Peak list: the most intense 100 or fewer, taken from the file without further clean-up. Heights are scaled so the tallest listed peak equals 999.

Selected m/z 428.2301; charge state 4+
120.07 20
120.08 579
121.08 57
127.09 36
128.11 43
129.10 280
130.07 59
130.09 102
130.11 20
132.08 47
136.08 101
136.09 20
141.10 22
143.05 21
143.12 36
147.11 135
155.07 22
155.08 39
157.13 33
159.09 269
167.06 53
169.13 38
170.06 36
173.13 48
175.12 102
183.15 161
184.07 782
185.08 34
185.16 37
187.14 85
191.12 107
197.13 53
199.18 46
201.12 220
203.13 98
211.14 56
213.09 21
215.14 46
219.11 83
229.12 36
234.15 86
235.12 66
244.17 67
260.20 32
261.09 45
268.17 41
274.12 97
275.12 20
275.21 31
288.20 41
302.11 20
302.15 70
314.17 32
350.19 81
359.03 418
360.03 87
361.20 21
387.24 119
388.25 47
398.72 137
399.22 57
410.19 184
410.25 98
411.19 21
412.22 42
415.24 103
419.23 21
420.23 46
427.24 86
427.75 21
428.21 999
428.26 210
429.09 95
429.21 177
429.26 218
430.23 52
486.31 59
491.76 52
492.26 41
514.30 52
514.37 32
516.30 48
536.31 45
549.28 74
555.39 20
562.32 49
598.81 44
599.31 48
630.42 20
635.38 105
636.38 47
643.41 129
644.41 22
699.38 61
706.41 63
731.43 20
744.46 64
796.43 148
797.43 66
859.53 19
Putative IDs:
* FGPLVVDWPHKAESK (confidence 0.99)
Modified residues: none | Molecular formula: C81H120N20O21 | Cleavages seen: 10 of 14 | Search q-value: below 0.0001 | Precursor neutral mass: 1708.891 Da
Peak assignments: 120.08: imm. F | 121.08: imm. F iso1 | 129.10: y1-18 | 130.09: y1-17 | 130.11: y1-18 iso1 | 147.11: y1 | 159.09: imm. W | 234.15: y2 | 268.17: GPL internal | 302.15: b3 | 314.17: VVD internal | 350.19: y6(2+) | 387.24: a4 | 388.25: a4 iso1 | 398.72: y7(2+) | 399.22: y7(2+) iso1 | 415.24: b4 | 486.31: a5 | 491.76: y8(2+) | 492.26: y8(2+) iso1 | 514.30: b5 | 549.28: y9(2+) | 562.32: y5 | 598.81: y10(2+) | 599.31: y10(2+) iso1 | 699.38: y6 | 796.43: y7 | 797.43: y7 iso1

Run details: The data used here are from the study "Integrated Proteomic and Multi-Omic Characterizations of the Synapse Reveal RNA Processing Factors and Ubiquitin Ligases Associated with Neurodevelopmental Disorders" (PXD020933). Organisms in this study: Homo sapiens and Mus musculus. The study maps the composition of the excitatory synapse by proteomics of postsynaptic density (PSD) preparations from human iPSC-derived induced neurons and third-trimester fetal human cortex. It also maps the interactors of the neurodevelopmental disorder proteins CUL3 and DDX3X by immunoprecipitation from adult mouse cortex, with IgG as control. PSD fractionation (sucrose/Triton/deoxycholate) or antibody immunoprecipitation from cortex lysate; SDS-PAGE, gel slices trypsin-digested, peptides extracted, stage-tip desalting; nanoLC (EASY-nLC1200) on Q Exactive Plus Orbitrap. Experimental condition: strain: hiPSC-derived induced neurons; material: induced neurons; time: 3 weeks; extract: postsynaptic density fraction. Enzyme used for proteolysis: trypsin. Peptides were fragmented with HCD.